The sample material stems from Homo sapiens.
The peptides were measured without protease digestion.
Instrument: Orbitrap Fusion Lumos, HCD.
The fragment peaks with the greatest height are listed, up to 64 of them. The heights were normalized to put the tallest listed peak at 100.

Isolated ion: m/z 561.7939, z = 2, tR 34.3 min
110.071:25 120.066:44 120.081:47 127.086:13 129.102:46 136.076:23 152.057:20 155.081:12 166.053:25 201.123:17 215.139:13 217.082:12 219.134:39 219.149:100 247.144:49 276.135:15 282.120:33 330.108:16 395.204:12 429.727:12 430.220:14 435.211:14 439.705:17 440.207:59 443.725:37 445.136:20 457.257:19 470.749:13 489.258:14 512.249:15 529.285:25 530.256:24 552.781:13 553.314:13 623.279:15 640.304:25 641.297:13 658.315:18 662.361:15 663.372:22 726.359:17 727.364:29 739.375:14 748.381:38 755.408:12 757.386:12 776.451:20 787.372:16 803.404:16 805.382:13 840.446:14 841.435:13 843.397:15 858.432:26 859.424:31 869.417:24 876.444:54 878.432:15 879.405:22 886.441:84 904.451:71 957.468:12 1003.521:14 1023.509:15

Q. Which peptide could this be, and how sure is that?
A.
1. VFQKENGTVT (confident)

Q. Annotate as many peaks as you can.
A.
120.066 y1 +T
219.134 y2 +V
748.381 y7
876.444 y8 +Q
1023.509 y9 +F
247.144 b2 +VF
803.404 b7
904.451 b8 +T
1003.521 b9 +V
201.123 y2-H2O
858.432 y8-H2O
886.441 b8-H2O
443.725 b8-H2O²⁺
219.149 a2
276.135 int. FQ
120.081 immonium F

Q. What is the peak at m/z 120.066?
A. The ion at m/z 120.066 is y1, corresponding to the last residue (T), charge 1+.

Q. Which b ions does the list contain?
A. b2, b7, b8 and b9.

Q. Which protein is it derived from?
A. Acetyl-CoA acetyltransferase, mitochondrial (ACAT1, P24752), residues 270 to 279.

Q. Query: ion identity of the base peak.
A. The identity of the m/z 219.149 peak is a2: the first 2 residues (VF), charge 1+, minus CO.